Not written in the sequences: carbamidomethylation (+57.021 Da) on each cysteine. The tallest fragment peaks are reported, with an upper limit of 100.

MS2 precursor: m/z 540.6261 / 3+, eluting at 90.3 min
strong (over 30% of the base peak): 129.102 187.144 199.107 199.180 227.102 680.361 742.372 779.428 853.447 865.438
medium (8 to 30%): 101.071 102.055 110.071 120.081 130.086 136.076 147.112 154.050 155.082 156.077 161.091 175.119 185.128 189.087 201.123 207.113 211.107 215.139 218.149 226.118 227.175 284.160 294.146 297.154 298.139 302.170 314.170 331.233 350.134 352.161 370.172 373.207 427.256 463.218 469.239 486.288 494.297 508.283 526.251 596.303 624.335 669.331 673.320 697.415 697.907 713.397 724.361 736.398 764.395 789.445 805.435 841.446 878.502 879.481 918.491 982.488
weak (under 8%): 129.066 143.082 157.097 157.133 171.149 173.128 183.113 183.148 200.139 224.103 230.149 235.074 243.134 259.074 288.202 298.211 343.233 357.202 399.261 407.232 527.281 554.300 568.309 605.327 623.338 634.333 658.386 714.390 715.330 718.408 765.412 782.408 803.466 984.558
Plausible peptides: {"TSLAPGSQVVGEYLAK": "99%"}
Mods: none; Precursor mass error: -0.1 ppm; Explained intensity: 44%; Bond coverage: 12 of 15; Precursor neutral mass: 1618.856 Da; Residues the ladder does not order: T1-S2, P5-G6, S7-Q8
Assignments: 680.361 [y6]; 779.428 [y7]; 129.102 [y1-H2O]; 742.372 [b8]; 284.160 [b3-H2O]; 370.172 [int(PGSQ)]; 373.207 [b4]; 101.071 [imm Q]; 147.112 [y1]; 189.087 [b2]; 878.502 [y8]; 302.170 [b3]; 226.118 [int(APG)]; 136.076 [imm Y]; 161.091 [a2]; 218.149 [y2]; 469.239 [int(PGSQV)]; 724.361 [b8-H2O]; 841.446 [b9]; 350.134 [int(GEY)]; 331.233 [y3]; 624.335 [y12++]; 596.303 [b7-H2O]; 494.297 [y4]; 102.055 [imm E]; 130.086 [y1-NH3]; 201.123 [y2-NH3]; 463.218 [int(GEYL)]; 623.338 [y5]; 527.281 [b6]; 568.309 [int(PGSQVV)]; 605.327 [y5-H2O]; 200.139 [y2-H2O]

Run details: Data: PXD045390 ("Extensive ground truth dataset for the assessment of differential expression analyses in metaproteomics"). For digestion, trypsin was used. MS2 spectra: HCD, acquired on Orbitrap Exploris 480.